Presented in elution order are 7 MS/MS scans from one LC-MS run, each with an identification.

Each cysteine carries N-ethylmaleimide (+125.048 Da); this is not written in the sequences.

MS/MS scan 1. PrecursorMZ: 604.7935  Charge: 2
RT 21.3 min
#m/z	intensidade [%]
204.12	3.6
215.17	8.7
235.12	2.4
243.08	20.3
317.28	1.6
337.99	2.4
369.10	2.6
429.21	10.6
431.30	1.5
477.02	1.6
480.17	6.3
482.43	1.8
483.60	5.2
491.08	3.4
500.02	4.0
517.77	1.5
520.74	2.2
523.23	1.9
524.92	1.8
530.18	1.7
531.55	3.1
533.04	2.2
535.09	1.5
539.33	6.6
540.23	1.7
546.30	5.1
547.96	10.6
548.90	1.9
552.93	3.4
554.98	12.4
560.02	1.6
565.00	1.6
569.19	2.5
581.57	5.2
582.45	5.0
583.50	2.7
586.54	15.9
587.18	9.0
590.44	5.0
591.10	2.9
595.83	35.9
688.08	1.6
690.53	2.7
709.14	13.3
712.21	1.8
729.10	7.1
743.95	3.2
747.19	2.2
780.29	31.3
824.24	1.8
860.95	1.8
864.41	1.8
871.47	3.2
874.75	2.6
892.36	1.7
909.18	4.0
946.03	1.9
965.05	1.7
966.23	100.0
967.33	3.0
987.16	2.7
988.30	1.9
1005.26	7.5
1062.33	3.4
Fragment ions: 204.12 (y2 +GK), 480.17 (y4 +YL), 709.14 (y6 +ND), 780.29 (y7 +A), 909.18 (y8 +E), 966.23 (y9 +G), 483.60 (y9^2), 547.96 (y10^2 +E), 243.08 (b2 +LE), 429.21 (b4 +GE), 500.02 (b5 +A), 729.10 (b7 +ND), 1005.26 (b9 +YL), 1062.33 (b10 +G), 987.16 (b9-H2O), 215.17 (a2), 595.83 (p-H2O^2), 967.33 (y9 isotope)
Peptide candidates:
* LEGEANDYLGK (firm, 99%)
Precursor error: +0.3 ppm

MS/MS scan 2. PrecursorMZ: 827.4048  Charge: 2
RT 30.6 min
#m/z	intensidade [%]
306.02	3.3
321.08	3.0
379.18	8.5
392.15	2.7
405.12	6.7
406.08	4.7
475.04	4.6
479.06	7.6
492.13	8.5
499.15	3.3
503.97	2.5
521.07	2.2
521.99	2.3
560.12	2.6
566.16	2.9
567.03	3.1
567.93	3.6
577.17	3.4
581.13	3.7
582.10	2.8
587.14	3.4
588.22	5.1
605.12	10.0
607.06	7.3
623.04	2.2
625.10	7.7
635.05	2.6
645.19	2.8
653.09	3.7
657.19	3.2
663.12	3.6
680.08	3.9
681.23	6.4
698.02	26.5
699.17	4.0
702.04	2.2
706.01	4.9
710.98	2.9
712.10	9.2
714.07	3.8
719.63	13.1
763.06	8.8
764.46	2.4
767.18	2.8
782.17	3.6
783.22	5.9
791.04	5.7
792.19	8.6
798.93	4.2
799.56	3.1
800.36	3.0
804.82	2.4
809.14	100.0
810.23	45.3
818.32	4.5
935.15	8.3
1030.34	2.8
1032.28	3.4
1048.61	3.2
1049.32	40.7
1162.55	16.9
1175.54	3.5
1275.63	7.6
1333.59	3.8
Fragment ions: 321.08 (y3 +SSK), 392.15 (y4 +A), 479.06 (y5 +S), 607.06 (y6 +Q), 935.15 (y9 +NDV), 1049.32 (y10 +N), 1162.55 (y11 +I), 1275.63 (y12 +L), 719.63 (y13^2 +Y), 379.18 (b3 +TNY), 492.13 (b4 +L), 605.12 (b5 +I), 1175.54 (b10), 1333.59 (b12 +SA), 1032.28 (y10-NH3), 475.04 (b4-NH3), 587.14 (b5-H2O), 588.22 (b5-NH3), 1030.34 (b9-NH3), 577.17 (a5)
Peptide candidates:
* TNYLINNDVQSASSK (firm, 99%)
Precursor error: -3.3 ppm

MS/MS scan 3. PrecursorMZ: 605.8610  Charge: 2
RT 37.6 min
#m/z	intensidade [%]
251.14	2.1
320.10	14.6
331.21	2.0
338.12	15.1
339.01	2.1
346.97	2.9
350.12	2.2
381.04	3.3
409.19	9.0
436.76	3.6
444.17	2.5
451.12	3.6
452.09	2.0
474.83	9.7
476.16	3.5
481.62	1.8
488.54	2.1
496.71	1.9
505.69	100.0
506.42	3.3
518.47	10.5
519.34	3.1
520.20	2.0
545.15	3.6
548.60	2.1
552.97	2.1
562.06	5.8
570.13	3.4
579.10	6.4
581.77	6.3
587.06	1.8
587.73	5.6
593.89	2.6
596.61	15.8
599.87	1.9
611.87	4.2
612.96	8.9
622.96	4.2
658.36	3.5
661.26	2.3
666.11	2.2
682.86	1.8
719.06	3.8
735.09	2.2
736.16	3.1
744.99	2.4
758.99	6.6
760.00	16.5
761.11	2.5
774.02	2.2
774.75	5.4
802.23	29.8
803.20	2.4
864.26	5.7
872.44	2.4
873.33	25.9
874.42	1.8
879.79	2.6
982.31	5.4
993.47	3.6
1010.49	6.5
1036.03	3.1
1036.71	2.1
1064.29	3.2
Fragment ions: 331.21 (y3 +LAK), 444.17 (y4 +L), 545.15 (y5 +T), 658.36 (y6 +I), 802.23 (y8 +GS), 873.33 (y9 +A), 1010.49 (y10 +H), 505.69 (y10^2), 338.12 (b3 +SIH), 409.19 (b4 +A), 320.10 (b3-H2O), 381.04 (a4), 596.61 (p-H2O^2), 803.20 (y8 isotope), 874.42 (y9 isotope)
Peptide candidates:
* SIHAGSITLLAK (firm, 99%)
Precursor error: -0.6 ppm

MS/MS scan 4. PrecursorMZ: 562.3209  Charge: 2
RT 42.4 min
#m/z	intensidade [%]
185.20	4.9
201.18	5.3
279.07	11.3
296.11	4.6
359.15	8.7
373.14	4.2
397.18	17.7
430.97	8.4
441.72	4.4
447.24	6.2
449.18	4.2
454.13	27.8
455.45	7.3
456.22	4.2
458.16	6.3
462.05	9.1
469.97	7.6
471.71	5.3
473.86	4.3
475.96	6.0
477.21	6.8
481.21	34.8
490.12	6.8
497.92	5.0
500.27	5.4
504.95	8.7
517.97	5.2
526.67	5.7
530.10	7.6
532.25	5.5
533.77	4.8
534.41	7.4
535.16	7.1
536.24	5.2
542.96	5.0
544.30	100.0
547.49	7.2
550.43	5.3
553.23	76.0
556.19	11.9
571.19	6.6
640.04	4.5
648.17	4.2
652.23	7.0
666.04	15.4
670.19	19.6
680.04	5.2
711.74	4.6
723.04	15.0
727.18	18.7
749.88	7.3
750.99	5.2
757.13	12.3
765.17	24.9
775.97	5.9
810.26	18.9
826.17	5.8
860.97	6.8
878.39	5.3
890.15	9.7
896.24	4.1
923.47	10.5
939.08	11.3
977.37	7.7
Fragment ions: 397.18 (y3 +YSK), 454.13 (y4 +G), 666.04 (y6 +LV), 765.17 (y7 +V), 878.39 (y8 +I), 359.15 (b4), 458.16 (b5 +V), 571.19 (b6 +L), 670.19 (b7 +V), 727.18 (b8 +G), 890.15 (b9 +Y), 977.37 (b10 +S), 648.17 (y6-H2O), 481.21 (y9-H2O^2), 652.23 (b7-H2O)
Peptide candidates:
* GSTIVLVGYSK (firm, 99%)
Precursor error: -1.1 ppm

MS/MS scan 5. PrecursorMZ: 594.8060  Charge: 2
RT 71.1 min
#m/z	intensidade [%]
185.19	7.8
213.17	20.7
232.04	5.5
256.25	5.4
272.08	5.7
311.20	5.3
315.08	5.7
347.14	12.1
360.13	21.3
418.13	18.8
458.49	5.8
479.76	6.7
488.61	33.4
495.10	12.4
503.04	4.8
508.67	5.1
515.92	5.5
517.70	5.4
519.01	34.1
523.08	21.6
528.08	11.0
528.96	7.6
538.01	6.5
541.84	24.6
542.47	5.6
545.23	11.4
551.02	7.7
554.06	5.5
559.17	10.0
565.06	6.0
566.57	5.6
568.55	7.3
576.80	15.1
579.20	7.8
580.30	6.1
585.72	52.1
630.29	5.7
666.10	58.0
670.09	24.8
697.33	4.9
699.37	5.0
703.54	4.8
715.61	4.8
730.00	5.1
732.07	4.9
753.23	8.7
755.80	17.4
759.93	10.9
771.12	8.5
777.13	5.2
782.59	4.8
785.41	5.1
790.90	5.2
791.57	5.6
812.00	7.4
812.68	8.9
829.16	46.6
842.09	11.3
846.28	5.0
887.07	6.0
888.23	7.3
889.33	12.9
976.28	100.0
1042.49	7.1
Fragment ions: 232.04 (y2 +GR), 347.14 (y3 +D), 418.13 (y4 +A), 519.01 (y5 +T), 666.10 (y6 +F), 829.16 (y7 +Y), 976.28 (y8 +F), 488.61 (y8^2), 545.23 (y9^2 +L), 213.17 (b2 +VL), 360.13 (b3 +F), 523.08 (b4 +Y), 670.09 (b5 +F), 771.12 (b6 +T), 842.09 (b7 +A), 753.23 (b6-H2O), 495.10 (a4), 585.72 (p-H2O^2)
Peptide candidates:
* VLFYFTADGR (firm, 99%)
Precursor error: -0.1 ppm

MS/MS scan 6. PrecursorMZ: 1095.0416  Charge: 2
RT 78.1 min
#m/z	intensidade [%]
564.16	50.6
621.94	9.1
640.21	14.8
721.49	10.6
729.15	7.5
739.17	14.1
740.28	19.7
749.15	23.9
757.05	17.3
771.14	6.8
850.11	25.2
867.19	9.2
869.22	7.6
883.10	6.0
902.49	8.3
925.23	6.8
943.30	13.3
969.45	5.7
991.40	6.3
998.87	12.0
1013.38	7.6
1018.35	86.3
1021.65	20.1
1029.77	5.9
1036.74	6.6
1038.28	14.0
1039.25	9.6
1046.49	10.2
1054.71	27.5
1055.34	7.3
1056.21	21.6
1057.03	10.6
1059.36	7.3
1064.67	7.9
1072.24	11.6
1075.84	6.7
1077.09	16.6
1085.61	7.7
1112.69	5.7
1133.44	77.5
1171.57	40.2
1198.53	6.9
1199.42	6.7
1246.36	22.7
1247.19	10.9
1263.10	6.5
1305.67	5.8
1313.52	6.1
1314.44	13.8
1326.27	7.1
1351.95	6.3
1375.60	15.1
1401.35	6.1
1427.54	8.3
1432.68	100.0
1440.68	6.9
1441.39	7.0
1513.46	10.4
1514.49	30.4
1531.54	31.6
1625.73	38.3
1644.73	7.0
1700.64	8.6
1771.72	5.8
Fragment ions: 564.16 (y4), 749.15 (y6 +GQ), 850.11 (y7 +T), 1018.35 (y9 +PA), 1133.44 (y10 +D), 1246.36 (y11 +I), 1375.60 (y12 +E), 1432.68 (y13 +G), 1531.54 (y14 +V), 1644.73 (y15 +L), 943.30 (b9), 1056.21 (b10 +I), 1171.57 (b11 +D), 1440.68 (b14 +PAT), 1625.73 (b16 +GQ), 1513.46 (y14-H2O), 1514.49 (y14-NH3), 640.21 (b6-H2O), 739.17 (b7-H2O), 740.28 (b7-NH3), 925.23 (b9-H2O), 1038.28 (b10-H2O), 729.15 (a7), 1039.25 (b10-H2O isotope), 1057.03 (b10 isotope), 1247.19 (y11 isotope)
Peptide candidates:
* ELNSTLVGEIDPATGQPEYR (firm, 99%)
Precursor error: +1.8 ppm

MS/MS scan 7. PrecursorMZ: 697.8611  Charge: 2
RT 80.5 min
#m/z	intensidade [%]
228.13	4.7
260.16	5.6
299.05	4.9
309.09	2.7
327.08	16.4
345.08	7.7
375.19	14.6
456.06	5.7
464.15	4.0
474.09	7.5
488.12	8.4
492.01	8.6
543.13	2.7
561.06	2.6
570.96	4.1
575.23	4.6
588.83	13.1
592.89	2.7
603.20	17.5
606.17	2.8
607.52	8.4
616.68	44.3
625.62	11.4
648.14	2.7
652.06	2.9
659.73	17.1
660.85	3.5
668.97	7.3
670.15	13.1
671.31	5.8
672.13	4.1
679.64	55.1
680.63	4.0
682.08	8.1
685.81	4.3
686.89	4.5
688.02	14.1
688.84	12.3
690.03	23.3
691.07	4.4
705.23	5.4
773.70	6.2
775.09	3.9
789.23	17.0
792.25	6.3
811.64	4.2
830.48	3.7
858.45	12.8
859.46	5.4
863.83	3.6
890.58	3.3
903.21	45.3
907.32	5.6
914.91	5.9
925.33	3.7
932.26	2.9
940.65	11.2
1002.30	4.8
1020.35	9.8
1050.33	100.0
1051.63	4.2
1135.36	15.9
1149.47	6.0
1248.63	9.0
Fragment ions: 260.16 (y2 +LK), 375.19 (y3 +D), 488.12 (y4 +L), 603.20 (y5 +D), 690.03 (y6 +S), 789.23 (y7 +V), 903.21 (y8 +N), 1050.33 (y9 +F), 1149.47 (y10 +V), 575.23 (y10^2), 625.62 (y11^2 +T), 345.08 (b4), 492.01 (b5 +F), 606.17 (b6 +N), 705.23 (b7 +V), 792.25 (b8 +S), 907.32 (b9 +D), 1020.35 (b10 +L), 1135.36 (b11 +D), 1248.63 (b12 +L), 616.68 (y11-H2O^2), 228.13 (b3-H2O), 327.08 (b4-H2O), 474.09 (b5-H2O), 775.09 (b8-NH3), 1002.30 (b10-H2O), 464.15 (a5), 691.07 (y6 isotope)
Peptide candidates:
* GSTVFNVSDLDLK (firm, 99%)
Precursor error: -0.9 ppm

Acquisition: Proteolytic enzyme: trypsin. The measurements used Orbitrap Fusion Lumos as the mass spectrometer and CID for fragmentation. MS2 resolution: low (0.5 m/z tolerance).